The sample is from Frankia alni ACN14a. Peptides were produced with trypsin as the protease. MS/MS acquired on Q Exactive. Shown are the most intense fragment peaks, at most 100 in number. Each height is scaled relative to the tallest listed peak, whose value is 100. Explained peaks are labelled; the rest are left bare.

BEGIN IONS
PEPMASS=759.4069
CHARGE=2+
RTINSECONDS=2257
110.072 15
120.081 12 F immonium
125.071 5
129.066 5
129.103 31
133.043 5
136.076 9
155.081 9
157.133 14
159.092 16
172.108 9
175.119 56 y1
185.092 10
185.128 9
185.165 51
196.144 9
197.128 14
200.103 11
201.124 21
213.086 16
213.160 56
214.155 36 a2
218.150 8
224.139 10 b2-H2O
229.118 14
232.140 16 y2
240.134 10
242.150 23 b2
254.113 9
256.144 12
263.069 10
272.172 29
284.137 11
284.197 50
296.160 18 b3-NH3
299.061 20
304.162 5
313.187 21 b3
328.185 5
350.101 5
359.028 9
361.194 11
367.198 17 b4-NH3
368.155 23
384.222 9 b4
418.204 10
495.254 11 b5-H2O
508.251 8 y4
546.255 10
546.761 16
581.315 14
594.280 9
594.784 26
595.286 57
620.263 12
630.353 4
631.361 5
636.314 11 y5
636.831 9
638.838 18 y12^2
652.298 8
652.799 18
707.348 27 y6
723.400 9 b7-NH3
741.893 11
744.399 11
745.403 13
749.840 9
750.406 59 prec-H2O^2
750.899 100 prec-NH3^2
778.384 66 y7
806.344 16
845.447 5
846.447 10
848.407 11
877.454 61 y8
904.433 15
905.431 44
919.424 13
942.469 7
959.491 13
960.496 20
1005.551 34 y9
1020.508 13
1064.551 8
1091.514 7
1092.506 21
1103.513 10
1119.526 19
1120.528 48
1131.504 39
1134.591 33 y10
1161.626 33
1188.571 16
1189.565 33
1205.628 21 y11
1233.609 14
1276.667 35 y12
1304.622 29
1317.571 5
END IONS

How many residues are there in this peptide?
Peptide length = 14 residues.

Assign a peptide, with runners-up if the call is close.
{"QLAAEKVAAQFEGR": "99%"}
Likely co-fragmented peptide: VLAIC(+57.02)NTNGSTIPR/2 at m/z 758.40, with b2 213.160, y2 272.172, b3 284.197, y6 630.353, y7 744.399, y8 845.447, y9 959.491, y10 1119.526